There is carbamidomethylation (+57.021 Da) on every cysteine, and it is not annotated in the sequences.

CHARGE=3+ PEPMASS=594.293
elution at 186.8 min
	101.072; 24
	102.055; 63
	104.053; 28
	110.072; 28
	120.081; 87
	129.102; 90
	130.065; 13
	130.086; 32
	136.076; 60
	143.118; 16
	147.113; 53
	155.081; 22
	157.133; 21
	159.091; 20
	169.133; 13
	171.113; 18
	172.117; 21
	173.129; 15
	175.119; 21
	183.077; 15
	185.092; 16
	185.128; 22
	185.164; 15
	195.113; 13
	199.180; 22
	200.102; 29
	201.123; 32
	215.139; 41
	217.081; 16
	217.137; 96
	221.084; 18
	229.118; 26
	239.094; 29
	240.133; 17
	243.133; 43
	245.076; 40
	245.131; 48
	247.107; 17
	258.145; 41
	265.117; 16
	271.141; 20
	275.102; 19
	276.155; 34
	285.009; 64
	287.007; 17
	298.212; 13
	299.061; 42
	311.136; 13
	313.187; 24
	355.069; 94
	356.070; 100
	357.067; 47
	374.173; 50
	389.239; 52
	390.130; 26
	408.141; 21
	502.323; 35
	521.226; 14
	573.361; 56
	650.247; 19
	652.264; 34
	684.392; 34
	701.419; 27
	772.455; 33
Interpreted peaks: y1+ +K 147.113 | y2+ +E 276.155 | y3+ +L 389.239 | y4+ +L 502.323 | y5+ +A 573.361 | y6+ +Q 701.419 | y7+ +A 772.455 | b2+ +ML 245.131 | b3+ +E 374.173 | b5+ +YD 652.264 | y1-H2O+ 129.102 | y1-NH3+ 130.086 | y2-H2O+ 258.145 | y6-NH3+ 684.392 | a2+ 217.137 | internal AQA 271.141 | internal ALL 298.212 | internal QAL 313.187 | internal EYD-H2O 390.130 | internal EYD 408.141 | internal LEYD 521.226 | Q immonium 101.072 | E immonium 102.055 | M immonium 104.053 | Y immonium 136.076
Rank 1: MLEYDIDEAQALLEK (prob. 99%)
Mods: none
Molecular formula: C78H125N17O28S
Theoretical neutral mass: 1779.8601 Da
Species: Homo sapiens
Order not fixed by the main ion series: M1-L2, Y4-D5, I6-E8

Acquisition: Sample source (organism): Homo sapiens. Precursor fragmentation: HCD.